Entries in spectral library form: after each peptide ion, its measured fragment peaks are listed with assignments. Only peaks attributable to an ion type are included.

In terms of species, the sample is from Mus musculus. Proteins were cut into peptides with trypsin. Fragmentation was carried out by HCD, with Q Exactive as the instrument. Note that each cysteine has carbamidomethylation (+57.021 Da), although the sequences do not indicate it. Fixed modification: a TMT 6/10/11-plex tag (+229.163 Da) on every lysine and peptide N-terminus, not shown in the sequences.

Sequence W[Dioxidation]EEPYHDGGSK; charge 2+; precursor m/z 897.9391
110.07 8 (Imm-H)
230.17 92 (whole tag)
376.28 18 (y1)
415.22 6 (y6++)
448.24 92 (b1)
463.31 6 (y2)
513.21 4 (internal-PYHD)
520.33 5 (y3)
577.28 46 (b2)
577.35 100 (y4)
678.33 8 (a3)
692.38 19 (y5)
706.33 27 (b3)
829.44 9 (y6)
966.44 8 (b5)
1089.55 19 (y8)
1090.56 21 (y8 13C)
1218.52 5 (b7)
Probability correct: 90%

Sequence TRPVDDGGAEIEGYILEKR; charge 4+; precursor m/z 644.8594
102.06 12 (Imm-E)
112.09 8 (Imm-R-NH3)
136.08 43 (Imm-Y)
158.09 7 (y1-NH3)
169.13 8 (internal-PV-CO)
175.12 39 (y1)
197.13 9 (internal-PV)
201.09 6 (internal-AE)
215.14 9 (internal-EI-CO)
230.17 73 (whole tag)
243.13 8 (internal-EI)
244.16 7 (b2++)
266.69 45 (y2++)
284.18 8 (b3-NH3++)
312.16 9 (internal-PVD)
331.22 9 (b1)
399.74 74 (b5++)
444.30 7 (y5++)
457.25 100 (b6++)
470.29 36 (b2-NH3)
487.31 8 (internal-EK)
514.27 7 (b8++)
515.35 6 (y2-NH3)
532.38 14 (y2)
549.79 19 (b9++)
554.34 42 (y7++)
609.86 6 (y8-H2O++)
614.31 66 (b10++)
618.86 18 (y8++)
666.41 7 (b4-NH3)
670.85 18 (b11++)
675.40 18 (y9++)
735.38 14 (b12++)
739.92 6 (y10++)
757.48 9 (y4-NH3)
763.89 31 (b13++)
832.47 23 (y13++)
832.97 26 (y13++ 13C)
845.42 9 (b14++)
845.92 11 (b14++ 13C)
887.59 7 (y5)
889.98 14 (y14++)
913.50 7 (b6)
1227.62 9 (b10)
1236.72 6 (y8)
Probability correct: 99%